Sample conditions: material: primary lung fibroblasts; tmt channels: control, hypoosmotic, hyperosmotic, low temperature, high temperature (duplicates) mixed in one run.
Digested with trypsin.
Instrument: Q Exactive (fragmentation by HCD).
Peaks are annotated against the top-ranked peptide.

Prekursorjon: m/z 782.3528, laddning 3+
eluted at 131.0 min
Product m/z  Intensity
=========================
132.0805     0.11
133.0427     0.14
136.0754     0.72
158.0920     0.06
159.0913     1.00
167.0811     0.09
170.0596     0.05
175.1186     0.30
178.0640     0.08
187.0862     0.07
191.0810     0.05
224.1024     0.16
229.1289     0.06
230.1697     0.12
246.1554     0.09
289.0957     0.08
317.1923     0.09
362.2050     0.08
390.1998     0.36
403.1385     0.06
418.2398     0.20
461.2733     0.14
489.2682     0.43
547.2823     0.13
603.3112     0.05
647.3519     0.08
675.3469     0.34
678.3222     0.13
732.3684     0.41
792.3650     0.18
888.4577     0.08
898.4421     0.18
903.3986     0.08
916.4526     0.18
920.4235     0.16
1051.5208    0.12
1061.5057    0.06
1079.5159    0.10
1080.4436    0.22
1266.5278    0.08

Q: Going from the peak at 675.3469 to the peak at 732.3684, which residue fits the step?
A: Subtraction gives 57.0215, which matches the residue mass of glycine (G) (57.0215).

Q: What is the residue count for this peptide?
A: Peptide length = 17 residues.

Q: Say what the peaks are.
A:
133.0427  immonium C(cam)
136.0754  immonium Y
158.0920  y(1)-17
159.0913  immonium W
175.1186  y(1)
229.1289  y(2)-17
230.1697  whole tag
246.1554  y(2)
289.0957  internal C[+57.0215]Q
317.1923  y(3)
362.2050  a(1)
390.1998  b(1)
403.1385  internal C[+57.0215]QN
418.2398  y(4)
461.2733  a(2)
489.2682  b(2)
547.2823  y(5)
647.3519  a(3)
675.3469  b(3)
678.3222  y(6)
732.3684  b(4)
792.3650  y(7)
888.4577  a(6)
898.4421  b(6)-18
903.3986  y(8)-17
916.4526  b(6)
920.4235  y(8)
1051.5208  a(7)
1061.5057  b(7)-18
1079.5159  b(7)
1080.4436  y(9)
1266.5278  y(10)

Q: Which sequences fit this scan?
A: [+229.1629]-C[+57.0215]VWGPSYWC[+57.0215]QNMETAAR
Match probability: 0.99

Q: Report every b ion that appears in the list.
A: b1, b2, b3, b4, b6 and b7.

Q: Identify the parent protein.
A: Prosaposin (Psap, Q61207), residues 528 to 544.

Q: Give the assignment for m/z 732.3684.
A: m/z 732.3684 is b(4): the first 4 residues (CVWG), charge 1+.